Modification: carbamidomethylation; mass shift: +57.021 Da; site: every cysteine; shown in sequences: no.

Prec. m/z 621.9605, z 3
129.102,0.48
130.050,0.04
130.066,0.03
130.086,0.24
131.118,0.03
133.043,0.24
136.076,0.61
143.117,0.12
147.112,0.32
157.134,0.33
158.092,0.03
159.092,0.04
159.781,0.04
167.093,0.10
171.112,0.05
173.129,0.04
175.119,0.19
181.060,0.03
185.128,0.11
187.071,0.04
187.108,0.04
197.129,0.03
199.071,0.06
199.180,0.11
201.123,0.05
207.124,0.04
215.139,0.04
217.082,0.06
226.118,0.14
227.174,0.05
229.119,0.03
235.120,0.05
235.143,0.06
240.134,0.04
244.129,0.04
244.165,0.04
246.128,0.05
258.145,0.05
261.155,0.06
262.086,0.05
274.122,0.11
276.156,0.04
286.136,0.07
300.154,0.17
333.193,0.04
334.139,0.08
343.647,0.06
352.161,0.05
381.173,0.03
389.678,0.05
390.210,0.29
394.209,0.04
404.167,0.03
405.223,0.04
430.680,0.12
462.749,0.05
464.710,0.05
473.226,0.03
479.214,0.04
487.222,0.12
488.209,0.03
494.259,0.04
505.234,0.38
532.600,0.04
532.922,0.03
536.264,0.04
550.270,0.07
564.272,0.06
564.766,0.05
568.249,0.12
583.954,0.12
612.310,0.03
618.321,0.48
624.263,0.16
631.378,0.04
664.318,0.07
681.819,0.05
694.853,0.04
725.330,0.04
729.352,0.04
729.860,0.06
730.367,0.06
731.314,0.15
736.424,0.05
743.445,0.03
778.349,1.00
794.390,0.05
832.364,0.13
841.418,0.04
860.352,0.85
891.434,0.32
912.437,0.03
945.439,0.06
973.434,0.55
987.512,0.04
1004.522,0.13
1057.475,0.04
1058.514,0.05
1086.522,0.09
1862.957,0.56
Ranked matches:
1. ADRD[Dehydrated]QYELLCLDNTR: 75%
2. AD[Dehydrated]RDQYELLCLDNTR: 10%
3. another sequence or form: 15%
Positional isomers that this scan does not fully resolve.
From protein: Serotransferrin (TF, P02787)
Organism: Homo sapiens
Annotated peaks under the best match: 133.04 immonium C(cam), 136.08 immonium Y, 158.09 y1-NH3, 175.12 y1, 187.07 b2, 199.18 LL-CO internal, 201.12 LD-CO internal, 227.17 LL internal, 229.12 LD internal, 246.13 LC-CO internal, 274.12 LC internal, 389.68 y6++, 390.21 y3, 430.68 b7++, 487.22 b8++, 488.21 y4-NH3, 505.23 y4, 568.25 b5, 618.32 y5, 731.31 b6, 778.35 y6, 860.35 b7, 891.43 y7, 945.44 a8, 973.43 b8, 1004.52 y8, 1086.52 b9

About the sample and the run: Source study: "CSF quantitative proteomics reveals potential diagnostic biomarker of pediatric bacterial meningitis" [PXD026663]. The analysed material came from Homo sapiens. Conditions of this sample: material: cerebrospinal fluid. Digestion protease: trypsin. Mass spectrometer used: Q Exactive. The peak lists were processed by MaxQuant, which moves fragments of known charge to their 1+ m/z.